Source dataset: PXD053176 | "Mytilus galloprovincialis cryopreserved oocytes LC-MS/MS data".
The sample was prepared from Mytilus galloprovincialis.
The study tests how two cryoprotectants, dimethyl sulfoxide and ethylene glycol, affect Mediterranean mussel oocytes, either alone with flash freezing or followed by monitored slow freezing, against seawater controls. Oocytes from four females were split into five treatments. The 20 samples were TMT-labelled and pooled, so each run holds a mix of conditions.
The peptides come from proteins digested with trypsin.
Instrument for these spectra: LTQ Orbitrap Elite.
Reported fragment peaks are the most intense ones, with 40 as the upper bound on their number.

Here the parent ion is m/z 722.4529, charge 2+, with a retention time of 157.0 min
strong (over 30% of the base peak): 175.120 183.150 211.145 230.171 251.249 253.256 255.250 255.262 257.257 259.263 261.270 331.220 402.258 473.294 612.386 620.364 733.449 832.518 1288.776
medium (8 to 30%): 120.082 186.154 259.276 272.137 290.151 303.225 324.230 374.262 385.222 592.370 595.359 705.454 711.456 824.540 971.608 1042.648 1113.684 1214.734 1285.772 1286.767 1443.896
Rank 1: (+229.16)-TAAFLVPILNR (0.99)
Modified residues: a TMT 6/10/11-plex tag on the N-terminus
Chemical formula: C65[13C]4H115N16[15N]O16
Calculated monoisotopic mass: 1442.8812 Da
Precursor error: +6.9 ppm
Explained intensity: 59%
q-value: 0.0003
Protein: RNA helicase (MGAL_10B055358, A0A8B6C6W9)
Protein positions: 399-409
Species: Mytilus galloprovincialis
Observed mass: 1442.891 Da
Order taken from the database: P7-I8, L9-N10
Peaks accounted for: 120.082 imm. F; 175.120 y1; 183.150 internal PI-CO; 211.145 internal PI; 230.171 whole tag; 272.137 y2-NH3; 290.151 internal AAF; 303.225 a1; 324.230 internal PIL; 331.220 b1; 374.262 a2; 385.222 y3-NH3; 402.258 b2; 473.294 b3; 592.370 a4; 595.359 y5-NH3; 612.386 y5; 620.364 b4; 705.454 a5; 711.456 y6; 733.449 b5; 824.540 y7; 832.518 b6; 971.608 y8; 1042.648 b8; 1113.684 y10; 1443.896 p